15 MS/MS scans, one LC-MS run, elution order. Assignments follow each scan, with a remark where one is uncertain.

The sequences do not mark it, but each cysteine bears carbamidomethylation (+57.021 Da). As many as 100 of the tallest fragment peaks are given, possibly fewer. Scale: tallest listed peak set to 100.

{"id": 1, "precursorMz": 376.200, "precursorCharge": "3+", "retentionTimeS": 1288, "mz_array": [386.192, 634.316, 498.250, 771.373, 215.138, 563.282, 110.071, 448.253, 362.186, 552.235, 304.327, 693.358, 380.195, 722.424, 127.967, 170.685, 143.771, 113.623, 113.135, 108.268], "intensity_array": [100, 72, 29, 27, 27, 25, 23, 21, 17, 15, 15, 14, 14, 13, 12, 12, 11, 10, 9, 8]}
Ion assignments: 110.071 = Imm-H; 215.138 = a2; 362.186 = internal EIH-H2O; 380.195 = internal EIH; 386.192 = y7²⁺; 448.253 = y4; 498.250 = y9-H2O²⁺; 563.282 = y5; 634.316 = y6; 771.373 = y7
Best match: IEIHADSSVR
Estimated confidence: 90%
Elemental formula: C47H79N15O17
Bond coverage: 4 of 9
Source protein: FeS cluster assembly protein SufD (sufD, A0A0D8FYZ7)
Protein's organism: Ferrimicrobium acidiphilum
Residues the ladder does not order: I1-I3, S7-R10

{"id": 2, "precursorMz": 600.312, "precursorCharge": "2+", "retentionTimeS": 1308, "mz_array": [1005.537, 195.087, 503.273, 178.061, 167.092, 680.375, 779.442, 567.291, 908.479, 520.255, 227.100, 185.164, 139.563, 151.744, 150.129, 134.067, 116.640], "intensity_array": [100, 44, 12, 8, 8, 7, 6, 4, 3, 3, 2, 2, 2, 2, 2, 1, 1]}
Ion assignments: 167.092 = a2; 195.087 = b2; 503.273 = y9²⁺; 520.255 = b5; 567.291 = y5; 680.375 = y6; 779.442 = y7; 908.479 = y8; 1005.537 = y9
Best match: GHPEVLAASYR
Estimated confidence: 99%
Elemental formula: C53H82N16O16
Bond coverage: 5 of 10
Source protein: Uncharacterized protein (FEAC_28420, A0A0D8FT56)
Protein's organism: Ferrimicrobium acidiphilum
Residues the ladder does not order: G1-H2, A7-R11

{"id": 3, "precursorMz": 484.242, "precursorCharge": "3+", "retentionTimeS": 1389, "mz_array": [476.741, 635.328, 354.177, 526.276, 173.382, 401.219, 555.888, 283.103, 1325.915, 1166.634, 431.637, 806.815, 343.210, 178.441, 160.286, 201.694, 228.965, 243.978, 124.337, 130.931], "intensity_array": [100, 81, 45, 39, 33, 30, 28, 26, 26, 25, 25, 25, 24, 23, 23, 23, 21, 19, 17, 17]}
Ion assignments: 283.103 = b3-H2O; 401.219 = y3; 476.741 = y8²⁺; 526.276 = y9²⁺; 635.328 = y5
Best match: EGNVVGLM[+15.9949]PHPER
Estimated confidence: 90%
Elemental formula: C61H99N19O20S
Bond coverage: 4 of 12
Source protein: Phosphoribosylformylglycinamidine synthase subunit PurQ (purQ, A0A0D8FYA0)
Protein's organism: Ferrimicrobium acidiphilum
Residues the ladder does not order: E1-V4, G6-M8, P9-H10, P11-R13

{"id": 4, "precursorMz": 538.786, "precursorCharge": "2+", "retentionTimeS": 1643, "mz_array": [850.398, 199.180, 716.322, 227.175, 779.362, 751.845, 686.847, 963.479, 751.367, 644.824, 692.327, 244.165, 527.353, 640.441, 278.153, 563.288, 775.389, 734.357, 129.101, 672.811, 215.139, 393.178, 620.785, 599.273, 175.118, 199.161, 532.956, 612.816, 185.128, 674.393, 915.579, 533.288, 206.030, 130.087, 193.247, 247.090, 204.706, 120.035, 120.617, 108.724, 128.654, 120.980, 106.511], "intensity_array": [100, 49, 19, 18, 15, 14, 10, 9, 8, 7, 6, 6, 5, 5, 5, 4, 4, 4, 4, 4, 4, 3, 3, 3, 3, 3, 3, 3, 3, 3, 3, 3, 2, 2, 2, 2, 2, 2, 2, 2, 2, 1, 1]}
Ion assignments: 129.101 = y1-H2O; 130.087 = y1-NH3; 185.128 = internal IA; 199.180 = a2; 227.175 = b2; 278.153 = y2; 393.178 = y3; 563.288 = y5; 692.327 = y6; 779.362 = y7; 850.398 = y8; 963.479 = y9
Best match: LIASEVADMK
Estimated confidence: 99%
Elemental formula: C46H81N11O16S
Bond coverage: 7 of 9
Source protein: Probable cytosol aminopeptidase (pepA, A0A0D8FY16)
Protein's organism: Ferrimicrobium acidiphilum
Residues the ladder does not order: V6-A7, M9-K10

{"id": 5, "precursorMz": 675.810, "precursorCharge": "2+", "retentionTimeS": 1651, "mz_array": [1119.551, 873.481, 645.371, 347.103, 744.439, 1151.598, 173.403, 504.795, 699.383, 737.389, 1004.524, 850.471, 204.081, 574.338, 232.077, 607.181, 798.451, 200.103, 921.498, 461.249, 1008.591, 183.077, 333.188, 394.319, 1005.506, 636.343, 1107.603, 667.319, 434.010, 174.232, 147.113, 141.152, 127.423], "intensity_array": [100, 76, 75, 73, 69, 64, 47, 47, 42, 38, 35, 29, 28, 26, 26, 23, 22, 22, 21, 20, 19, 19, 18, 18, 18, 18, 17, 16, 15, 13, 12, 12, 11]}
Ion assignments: 200.103 = internal QA; 204.081 = a2; 232.077 = b2; 333.188 = y3; 347.103 = b3; 461.249 = y4; 574.338 = y5; 645.371 = y6; 744.439 = y7; 873.481 = y8; 1004.524 = y9; 1119.551 = y10
Best match: CADMEVAIQASR
Estimated confidence: 99%
Elemental formula: C53H91N17O20S2
Bond coverage: 8 of 11
Source protein: Acyl-CoA dehydrogenase (mmgC1, A0A0D8FYY9)
Protein's organism: Ferrimicrobium acidiphilum
Residues the ladder does not order: C1-A2, A10-R12

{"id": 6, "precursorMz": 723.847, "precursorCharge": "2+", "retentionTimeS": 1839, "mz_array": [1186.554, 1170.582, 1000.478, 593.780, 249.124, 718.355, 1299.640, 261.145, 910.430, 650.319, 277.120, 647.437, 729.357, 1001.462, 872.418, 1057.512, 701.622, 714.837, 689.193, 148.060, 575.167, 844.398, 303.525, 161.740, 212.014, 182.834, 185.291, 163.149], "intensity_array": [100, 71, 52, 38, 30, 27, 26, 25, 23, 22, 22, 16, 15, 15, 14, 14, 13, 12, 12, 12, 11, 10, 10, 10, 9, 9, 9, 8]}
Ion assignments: 148.060 = y1; 249.124 = a2; 261.145 = y2; 277.120 = b2; 593.780 = b12²⁺; 650.319 = b13²⁺; 714.837 = precursor-H2O²⁺; 718.355 = b6; 1000.478 = b10; 1057.512 = b11; 1170.582 = y12; 1186.554 = b12; 1299.640 = b13
Best match: FEGLDRPGGAGELE
Estimated confidence: 99%
Elemental formula: C62H95N17O23
Bond coverage: 6 of 13
Source protein: Dihydroorotate dehydrogenase (pyrDB, A0A0D8FTT5)
Protein's organism: Ferrimicrobium acidiphilum
Residues the ladder does not order: F1-E2, G3-R6, P7-A10

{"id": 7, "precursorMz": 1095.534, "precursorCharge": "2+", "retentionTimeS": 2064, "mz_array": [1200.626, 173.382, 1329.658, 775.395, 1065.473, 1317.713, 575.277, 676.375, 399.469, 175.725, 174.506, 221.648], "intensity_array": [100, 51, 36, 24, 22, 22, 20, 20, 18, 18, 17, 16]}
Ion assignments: 575.277 = y5; 775.395 = y7; 1200.626 = y11; 1329.658 = y12
Best match: LIAEGM[+15.9949]TEEPNTLSLDIGDR
Estimated confidence: 60%

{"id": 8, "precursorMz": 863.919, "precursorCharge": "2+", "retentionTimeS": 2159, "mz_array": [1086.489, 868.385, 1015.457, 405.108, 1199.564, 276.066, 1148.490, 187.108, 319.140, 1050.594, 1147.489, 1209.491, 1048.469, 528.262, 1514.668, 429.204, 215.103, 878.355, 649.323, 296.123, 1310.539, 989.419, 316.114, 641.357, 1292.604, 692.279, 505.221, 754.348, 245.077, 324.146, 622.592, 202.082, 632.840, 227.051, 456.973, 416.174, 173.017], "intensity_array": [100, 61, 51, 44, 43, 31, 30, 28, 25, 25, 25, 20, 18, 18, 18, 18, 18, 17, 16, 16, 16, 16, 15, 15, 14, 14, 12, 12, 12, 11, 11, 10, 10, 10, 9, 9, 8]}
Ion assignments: 202.082 = internal GGS; 316.114 = internal DEA; 429.204 = internal LDEA; 528.262 = b5; 641.357 = b6; 754.348 = y6; 868.385 = y8; 1015.457 = y9; 1086.489 = y10; 1199.564 = y11; 1514.668 = y14
Best match: VLDEAIAFGGSTFEDR
Estimated confidence: 90%
Elemental formula: C76H115N19O27
Bond coverage: 6 of 15
Source protein: Formamidopyrimidine-DNA glycosylase (mutM, A0A0D8FYF8)
Protein's organism: Ferrimicrobium acidiphilum
Residues the ladder does not order: V1-L2, D3-A5, S11-R16

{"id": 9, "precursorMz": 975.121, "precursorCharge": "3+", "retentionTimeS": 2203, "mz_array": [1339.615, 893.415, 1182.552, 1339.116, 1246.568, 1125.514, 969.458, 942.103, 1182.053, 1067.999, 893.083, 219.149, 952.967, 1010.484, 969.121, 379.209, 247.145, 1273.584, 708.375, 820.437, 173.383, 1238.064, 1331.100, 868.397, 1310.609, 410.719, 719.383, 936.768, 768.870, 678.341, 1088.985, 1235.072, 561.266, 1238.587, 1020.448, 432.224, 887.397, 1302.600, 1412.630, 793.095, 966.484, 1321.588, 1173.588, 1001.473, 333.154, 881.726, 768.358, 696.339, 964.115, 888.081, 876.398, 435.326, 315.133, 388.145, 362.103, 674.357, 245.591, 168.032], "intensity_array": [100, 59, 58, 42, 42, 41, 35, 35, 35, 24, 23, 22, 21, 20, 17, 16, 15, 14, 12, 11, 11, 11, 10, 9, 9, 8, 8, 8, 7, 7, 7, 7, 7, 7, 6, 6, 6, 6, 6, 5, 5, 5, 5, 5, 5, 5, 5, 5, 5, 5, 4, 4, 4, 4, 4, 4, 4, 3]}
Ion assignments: 219.149 = a2; 247.145 = b2; 315.133 = internal GQE; 333.154 = internal FGQ; 379.209 = y3; 410.719 = y7²⁺; 432.224 = b4; 561.266 = b5; 674.357 = b6; 719.383 = y6; 768.358 = y12²⁺; 820.437 = y7; 893.083 = y23³⁺; 893.415 = y23³⁺ iso1; 942.103 = y24³⁺; 952.967 = y16²⁺; 969.121 = precursor-H2O³⁺; 969.458 = precursor-NH3³⁺; 1001.473 = y17-H2O²⁺; 1010.484 = y17²⁺; 1067.999 = y18²⁺; 1125.514 = y19²⁺; 1182.053 = y20²⁺; 1182.552 = y20²⁺ iso1; 1238.064 = y21-NH3²⁺; 1246.568 = y21²⁺; 1310.609 = y22²⁺; 1339.116 = y23²⁺; 1339.615 = y23²⁺ iso1; 1412.630 = y24²⁺
Best match: VFGQELDDDGNVVREWEDTPKDFGR
Estimated confidence: 99%
Elemental formula: C127H187N35O45
Bond coverage: 13 of 24
Source protein: Transcription termination/antitermination protein NusA (nusA, A0A0D8FWS4)
Protein's organism: Ferrimicrobium acidiphilum
Residues the ladder does not order: G10-V13, R14-D18, P20-D22, F23-R25

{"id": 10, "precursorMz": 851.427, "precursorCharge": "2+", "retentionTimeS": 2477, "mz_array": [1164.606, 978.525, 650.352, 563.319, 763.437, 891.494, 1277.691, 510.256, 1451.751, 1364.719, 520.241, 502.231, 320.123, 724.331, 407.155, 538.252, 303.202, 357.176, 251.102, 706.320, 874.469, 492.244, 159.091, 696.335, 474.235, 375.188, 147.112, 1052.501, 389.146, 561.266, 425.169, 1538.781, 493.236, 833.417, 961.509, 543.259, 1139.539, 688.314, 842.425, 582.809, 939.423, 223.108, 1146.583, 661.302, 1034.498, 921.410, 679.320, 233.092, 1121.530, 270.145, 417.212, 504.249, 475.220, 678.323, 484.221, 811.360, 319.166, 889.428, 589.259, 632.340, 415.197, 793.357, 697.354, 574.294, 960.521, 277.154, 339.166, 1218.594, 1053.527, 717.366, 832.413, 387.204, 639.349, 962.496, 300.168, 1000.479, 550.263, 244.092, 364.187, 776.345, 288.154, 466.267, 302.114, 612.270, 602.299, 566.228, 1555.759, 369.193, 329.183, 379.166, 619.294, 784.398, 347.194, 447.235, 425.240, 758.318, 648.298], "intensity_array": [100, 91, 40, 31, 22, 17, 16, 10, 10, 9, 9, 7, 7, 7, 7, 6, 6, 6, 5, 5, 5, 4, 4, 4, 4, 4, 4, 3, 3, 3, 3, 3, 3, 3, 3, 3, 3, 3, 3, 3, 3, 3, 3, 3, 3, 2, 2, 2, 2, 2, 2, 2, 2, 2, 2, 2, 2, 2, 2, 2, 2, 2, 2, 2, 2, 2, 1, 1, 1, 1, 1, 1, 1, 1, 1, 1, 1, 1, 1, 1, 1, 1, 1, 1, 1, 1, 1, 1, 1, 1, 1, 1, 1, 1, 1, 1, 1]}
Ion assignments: 147.112 = y1; 159.091 = Imm-W; 223.108 = a2; 233.092 = b2-H2O; 251.102 = b2; 270.145 = internal SSL-H2O; 288.154 = internal SSL; 303.202 = y3; 320.123 = b3-H2O; 329.183 = internal SQI; 369.193 = internal SLW-H2O; 375.188 = internal SSSL; 387.204 = internal SLW; 407.155 = b4-H2O; 417.212 = internal PYGV; 425.169 = b4; 466.267 = y4; 474.235 = internal SSLW; 510.256 = a5; 520.241 = b5-H2O; 538.252 = b5; 563.319 = y5; 574.294 = y10-NH3²⁺; 582.809 = y10²⁺; 632.340 = y6-H2O; 639.349 = y11²⁺; 650.352 = y6; 696.335 = a6; 706.320 = b6-H2O; 724.331 = b6; 763.437 = y7; 793.357 = b7-H2O; 811.360 = b7; 842.425 = precursor-H2O²⁺; 874.469 = y8-NH3; 891.494 = y8; 921.410 = b8-H2O; 939.423 = b8; 960.521 = y9-H2O; 961.509 = y9-NH3; 978.525 = y9; 1034.498 = b9-H2O; 1052.501 = b9; 1121.530 = b10-H2O; 1139.539 = b10; 1164.606 = y10; 1277.691 = y11; 1364.719 = y12; 1451.751 = y13; 1538.781 = y14; 1555.759 = b14
Best match: YSSSLWSQISPYGVK
Estimated confidence: 99%
Elemental formula: C79H116N18O24
Bond coverage: 13 of 14
Source protein: Ycf48-like protein (hcf1364, A0A0D8FQT2)
Protein's organism: Ferrimicrobium acidiphilum
Residues the ladder does not order: G13-V14

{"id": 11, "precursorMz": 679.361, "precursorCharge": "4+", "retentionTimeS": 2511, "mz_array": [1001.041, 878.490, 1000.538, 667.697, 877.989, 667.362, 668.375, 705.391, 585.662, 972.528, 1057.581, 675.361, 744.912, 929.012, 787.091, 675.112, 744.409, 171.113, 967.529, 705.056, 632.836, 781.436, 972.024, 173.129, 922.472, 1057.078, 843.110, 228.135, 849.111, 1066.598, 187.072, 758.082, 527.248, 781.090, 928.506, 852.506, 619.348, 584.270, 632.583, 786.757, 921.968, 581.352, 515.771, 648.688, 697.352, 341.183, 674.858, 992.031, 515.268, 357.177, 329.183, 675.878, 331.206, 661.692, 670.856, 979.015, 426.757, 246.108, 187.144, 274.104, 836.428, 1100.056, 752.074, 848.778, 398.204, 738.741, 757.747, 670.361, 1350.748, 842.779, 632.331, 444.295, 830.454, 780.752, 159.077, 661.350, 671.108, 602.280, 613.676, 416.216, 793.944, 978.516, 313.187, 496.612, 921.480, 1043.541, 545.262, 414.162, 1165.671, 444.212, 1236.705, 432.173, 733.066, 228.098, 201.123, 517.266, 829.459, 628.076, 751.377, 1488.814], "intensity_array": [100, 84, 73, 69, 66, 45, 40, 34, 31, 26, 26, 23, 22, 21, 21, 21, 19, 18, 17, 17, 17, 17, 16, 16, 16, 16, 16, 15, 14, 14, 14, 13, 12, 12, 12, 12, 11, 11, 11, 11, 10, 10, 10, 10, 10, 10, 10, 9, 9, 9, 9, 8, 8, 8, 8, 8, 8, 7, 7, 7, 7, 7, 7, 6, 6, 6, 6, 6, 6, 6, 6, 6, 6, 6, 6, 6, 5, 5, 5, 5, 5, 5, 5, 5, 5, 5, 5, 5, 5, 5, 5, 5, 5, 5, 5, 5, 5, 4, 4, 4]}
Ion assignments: 159.077 = internal GT; 171.113 = b2; 173.129 = internal LS-CO; 187.072 = internal GE; 201.123 = internal LS; 228.098 = internal SGT-H2O; 228.135 = b3; 246.108 = internal SGT; 274.104 = internal GES; 329.183 = a4; 331.206 = y3; 357.177 = b4; 416.216 = a5; 426.757 = y8²⁺; 444.212 = b5; 444.295 = y4; 496.612 = y14³⁺; 581.352 = y5; 584.270 = b7-H2O; 585.662 = y17³⁺; 602.280 = b7; 619.348 = y18³⁺; 667.362 = y20³⁺; 667.697 = y20³⁺ iso1; 674.858 = precursor-H2O⁴⁺; 675.112 = precursor-NH3⁴⁺; 675.361 = precursor-NH3⁴⁺ iso1; 675.878 = y13²⁺; 697.352 = b8-H2O; 705.056 = y21³⁺; 705.391 = y21³⁺ iso1; 738.741 = y22³⁺; 744.409 = y14²⁺; 744.912 = y14²⁺ iso1; 757.747 = y23³⁺; 758.082 = y23³⁺ iso1; 786.757 = y24³⁺; 787.091 = y24³⁺ iso1; 793.944 = y15²⁺; 829.459 = y16²⁺; 848.778 = y26³⁺; 849.111 = y26³⁺ iso1; 852.506 = y8; 877.989 = y17²⁺; 878.490 = y17²⁺ iso1; 928.506 = y18²⁺; 929.012 = y18²⁺ iso1; 967.529 = y9; 972.024 = y19²⁺; 972.528 = y19²⁺ iso1; 992.031 = y20-NH3²⁺; 1000.538 = y20²⁺; 1001.041 = y20²⁺ iso1; 1057.078 = y21²⁺; 1057.581 = y21²⁺ iso1; 1066.598 = y10; 1165.671 = y11; 1236.705 = y12; 1350.748 = y13
Best match: GIGESGTIGSTPAVHNAVVDALSHLGVR
Estimated confidence: 99%
Elemental formula: C116H192N36O39
Bond coverage: 22 of 27
Source protein: Carbon monoxide dehydrogenase large chain (cutL4, A0A0D8FQ56)
Protein's organism: Ferrimicrobium acidiphilum
Residues the ladder does not order: G1-I2, A21-S23, G26-R28

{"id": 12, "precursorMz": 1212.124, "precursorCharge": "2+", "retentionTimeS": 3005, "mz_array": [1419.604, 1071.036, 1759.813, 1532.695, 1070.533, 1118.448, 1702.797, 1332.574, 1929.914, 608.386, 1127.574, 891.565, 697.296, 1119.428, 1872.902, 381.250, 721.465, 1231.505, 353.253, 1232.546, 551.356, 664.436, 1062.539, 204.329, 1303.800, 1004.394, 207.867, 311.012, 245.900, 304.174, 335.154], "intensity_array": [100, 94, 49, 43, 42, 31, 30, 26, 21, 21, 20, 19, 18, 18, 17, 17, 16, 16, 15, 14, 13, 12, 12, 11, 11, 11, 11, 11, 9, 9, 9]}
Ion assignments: 335.154 = y2; 353.253 = a4; 381.250 = b4; 551.356 = b6; 664.436 = b7; 697.296 = y6; 721.465 = b8; 891.565 = b10; 1004.394 = y8; 1070.533 = y20²⁺; 1071.036 = y20²⁺ iso1; 1118.448 = y9; 1332.574 = y11; 1419.604 = y12; 1532.695 = y13; 1702.797 = y15; 1759.813 = y16; 1872.902 = y17; 1929.914 = y18
Best match: VALPLGLGGLISTINCFSSTSCR
Estimated confidence: 99%
Elemental formula: C104H175N29O33S2
Bond coverage: 13 of 22
Source protein: Ycf48-like protein (hcf1361, A0A0D8FWB3)
Protein's organism: Ferrimicrobium acidiphilum
Residues the ladder does not order: V1-L3, G9-L10, T13-I14, C16-F17, S18-S21, C22-R23

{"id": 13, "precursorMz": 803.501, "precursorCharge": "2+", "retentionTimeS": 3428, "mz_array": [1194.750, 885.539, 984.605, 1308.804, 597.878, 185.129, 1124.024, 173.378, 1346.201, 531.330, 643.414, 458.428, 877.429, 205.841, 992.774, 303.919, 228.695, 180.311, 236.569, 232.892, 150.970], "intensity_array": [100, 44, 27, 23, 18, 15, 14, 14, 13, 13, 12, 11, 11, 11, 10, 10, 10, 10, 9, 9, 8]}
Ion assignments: 185.129 = b2; 597.878 = y10²⁺; 643.414 = y5; 885.539 = y7; 984.605 = y8; 1194.750 = y10; 1308.804 = y11
Best match: ALLNPLVELIIELR
Estimated confidence: 90%
Elemental formula: C75H132N18O20
Bond coverage: 6 of 13
Source protein: Cysteine--tRNA ligase (cysS1, A0A0D8FWK9)
Protein's organism: Ferrimicrobium acidiphilum
Residues the ladder does not order: A1-L2, P5-L6, E8-L9, I10-R14

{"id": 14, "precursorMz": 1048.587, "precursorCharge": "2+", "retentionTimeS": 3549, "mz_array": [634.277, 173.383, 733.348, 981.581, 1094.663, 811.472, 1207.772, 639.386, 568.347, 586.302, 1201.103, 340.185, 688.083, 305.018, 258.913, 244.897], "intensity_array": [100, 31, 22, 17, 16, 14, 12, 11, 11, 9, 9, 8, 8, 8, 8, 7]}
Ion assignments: 568.347 = b6; 634.277 = y5; 639.386 = b7; 733.348 = y6; 811.472 = b9; 981.581 = b11; 1094.663 = b12
Best match: AAQLAIATALGLLGVVPLEEM[+15.9949]
Estimated confidence: 90%
Elemental formula: C94H162N22O29S
Bond coverage: 7 of 20
Source protein: Arginine--tRNA ligase (argS, A0A0D8FYN6)
Protein's organism: Ferrimicrobium acidiphilum
Residues the ladder does not order: A1-I6, T8-A9, L10-G11, L13-V15, P17-M21

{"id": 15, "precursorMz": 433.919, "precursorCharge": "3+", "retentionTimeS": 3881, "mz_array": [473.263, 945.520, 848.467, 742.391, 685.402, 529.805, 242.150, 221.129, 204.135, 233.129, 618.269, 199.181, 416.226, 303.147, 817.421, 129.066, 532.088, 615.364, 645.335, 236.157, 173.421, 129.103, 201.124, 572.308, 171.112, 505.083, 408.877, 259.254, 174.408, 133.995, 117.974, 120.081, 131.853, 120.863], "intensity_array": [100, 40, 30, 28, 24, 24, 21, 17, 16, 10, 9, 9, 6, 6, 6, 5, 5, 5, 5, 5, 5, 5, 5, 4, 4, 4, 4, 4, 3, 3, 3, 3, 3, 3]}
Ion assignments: 129.066 = b2; 129.103 = y1-H2O; 171.112 = internal GL; 204.135 = y2; 242.150 = b3; 416.226 = y7-NH3²⁺; 473.263 = y8²⁺; 529.805 = y9²⁺; 685.402 = y6; 742.391 = internal PYLRPD; 848.467 = y7; 945.520 = y8
Best match: AGLLPYLRPDGK
Estimated confidence: 99%
Elemental formula: C60H98N16O16
Bond coverage: 6 of 11
Source protein: S-adenosylmethionine synthase (metK, A0A0D8FST6)
Protein's organism: Ferrimicrobium acidiphilum
Residues the ladder does not order: A1-G2, L7-D10, G11-K12

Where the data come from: Taxonomy: Ferrimicrobium acidiphilum DSM 19497. Experimental condition: strain: DSM 19497; material: cells. Protein digestion was performed with trypsin. Acquisition: HCD on Orbitrap Fusion.